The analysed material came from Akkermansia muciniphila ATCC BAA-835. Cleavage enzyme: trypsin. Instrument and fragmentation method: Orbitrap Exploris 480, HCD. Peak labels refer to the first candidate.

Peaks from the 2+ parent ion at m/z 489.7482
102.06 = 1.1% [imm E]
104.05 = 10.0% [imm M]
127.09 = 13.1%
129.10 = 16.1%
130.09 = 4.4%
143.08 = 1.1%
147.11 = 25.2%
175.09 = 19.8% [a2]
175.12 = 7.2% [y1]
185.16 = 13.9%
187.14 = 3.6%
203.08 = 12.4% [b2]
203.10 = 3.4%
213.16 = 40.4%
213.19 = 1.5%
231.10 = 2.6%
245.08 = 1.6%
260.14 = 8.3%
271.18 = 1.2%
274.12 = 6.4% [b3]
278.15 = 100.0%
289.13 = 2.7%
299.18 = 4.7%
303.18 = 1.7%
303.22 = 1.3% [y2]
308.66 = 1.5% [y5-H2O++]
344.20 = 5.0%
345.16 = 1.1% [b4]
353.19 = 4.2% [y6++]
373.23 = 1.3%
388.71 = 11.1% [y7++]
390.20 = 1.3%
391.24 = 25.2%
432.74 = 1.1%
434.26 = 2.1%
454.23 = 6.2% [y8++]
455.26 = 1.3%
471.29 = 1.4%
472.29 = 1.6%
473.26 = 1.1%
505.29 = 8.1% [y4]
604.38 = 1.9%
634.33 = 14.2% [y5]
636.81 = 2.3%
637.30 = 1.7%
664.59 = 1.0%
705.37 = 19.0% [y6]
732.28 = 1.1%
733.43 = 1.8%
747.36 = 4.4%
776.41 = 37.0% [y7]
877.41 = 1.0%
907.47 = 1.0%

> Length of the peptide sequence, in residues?
A total of 9 residues.

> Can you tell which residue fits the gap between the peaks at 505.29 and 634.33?
That is a gap of 129.04, so it matches glutamate (E) (residue mass 129.04).

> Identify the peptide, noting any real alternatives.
{"AMAAEAMKR": "secure"}